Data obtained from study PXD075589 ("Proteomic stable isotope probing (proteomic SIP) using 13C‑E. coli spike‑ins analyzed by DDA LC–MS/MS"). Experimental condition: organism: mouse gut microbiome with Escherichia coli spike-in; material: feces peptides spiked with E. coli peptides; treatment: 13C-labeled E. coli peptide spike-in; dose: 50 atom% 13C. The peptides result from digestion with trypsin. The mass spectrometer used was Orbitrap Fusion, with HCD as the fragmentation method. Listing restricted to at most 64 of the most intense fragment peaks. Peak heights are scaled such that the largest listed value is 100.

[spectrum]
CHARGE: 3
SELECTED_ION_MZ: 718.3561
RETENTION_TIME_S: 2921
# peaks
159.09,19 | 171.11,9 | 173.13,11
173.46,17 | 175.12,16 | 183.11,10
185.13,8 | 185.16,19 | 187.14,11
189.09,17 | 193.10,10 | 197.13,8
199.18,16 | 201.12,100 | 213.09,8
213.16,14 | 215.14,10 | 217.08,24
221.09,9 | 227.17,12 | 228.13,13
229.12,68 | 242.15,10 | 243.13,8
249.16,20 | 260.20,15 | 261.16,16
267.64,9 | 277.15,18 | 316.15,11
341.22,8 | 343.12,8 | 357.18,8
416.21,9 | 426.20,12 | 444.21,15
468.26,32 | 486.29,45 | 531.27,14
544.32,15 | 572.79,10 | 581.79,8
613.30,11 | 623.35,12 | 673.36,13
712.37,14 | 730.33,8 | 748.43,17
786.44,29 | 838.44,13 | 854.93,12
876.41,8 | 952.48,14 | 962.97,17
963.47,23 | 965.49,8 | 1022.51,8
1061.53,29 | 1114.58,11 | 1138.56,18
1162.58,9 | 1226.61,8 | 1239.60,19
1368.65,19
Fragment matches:
imm W	159.09
a2	201.12
internal GGL	228.13
b2	229.12
y2	260.20
b3	316.15
internal GGLI	341.22
internal EGGL	357.18
y4	486.29
y16^3	613.30
y5	623.35
y7	838.44
y15^2	854.93
y8	952.48
y17^2	962.97
y17^2 M+1	963.47
y9	1138.56
y10	1239.60
y11	1368.65
Proposed peptide: VESEGGLIQ(+0.98)TWNSQHPELK (confident, 99%)
Theoretical neutral mass: 2152.0437 Da
Precursor error: +1.3 ppm
Measured neutral mass: 2152.046 Da
Residues whose order the peaks leave open: V1-E2, G5-I8, S13-Q14, P16-E17, L18-K19